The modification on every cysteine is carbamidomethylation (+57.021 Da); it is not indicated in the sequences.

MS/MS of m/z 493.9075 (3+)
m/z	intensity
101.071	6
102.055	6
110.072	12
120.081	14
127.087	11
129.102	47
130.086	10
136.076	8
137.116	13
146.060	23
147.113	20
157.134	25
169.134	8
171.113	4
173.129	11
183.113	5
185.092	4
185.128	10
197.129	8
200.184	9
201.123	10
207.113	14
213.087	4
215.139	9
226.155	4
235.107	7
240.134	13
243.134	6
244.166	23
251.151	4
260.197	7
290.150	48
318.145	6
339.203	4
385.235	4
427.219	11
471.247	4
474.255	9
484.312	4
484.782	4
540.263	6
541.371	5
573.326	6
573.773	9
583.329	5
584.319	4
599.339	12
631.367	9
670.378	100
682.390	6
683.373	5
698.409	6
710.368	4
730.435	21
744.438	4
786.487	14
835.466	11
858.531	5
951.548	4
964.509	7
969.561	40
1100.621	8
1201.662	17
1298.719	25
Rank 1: SFVPDEEK[Label:13C(6)15N(2)]PEER[Label:13C(6)15N(4)]
Probability: 20%
Alternative assignments: TEKHESQKDYSK (15%)
Precursor neutral mass: 1478.701 Da
Ion assignments (best match): 185.128: y1, 540.263: y4, 573.773: y9^2+, 235.107: b2, 207.113: a2, 102.055: E immonium, 120.081: F immonium

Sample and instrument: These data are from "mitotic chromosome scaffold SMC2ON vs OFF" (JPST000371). Taxon: Gallus gallus. Sample conditions: material: mitotic chromosome scaffold; silac mix: SMC2 on versus SMC2 off. The sample was digested using trypsin. Spectra from LTQ Orbitrap Velos.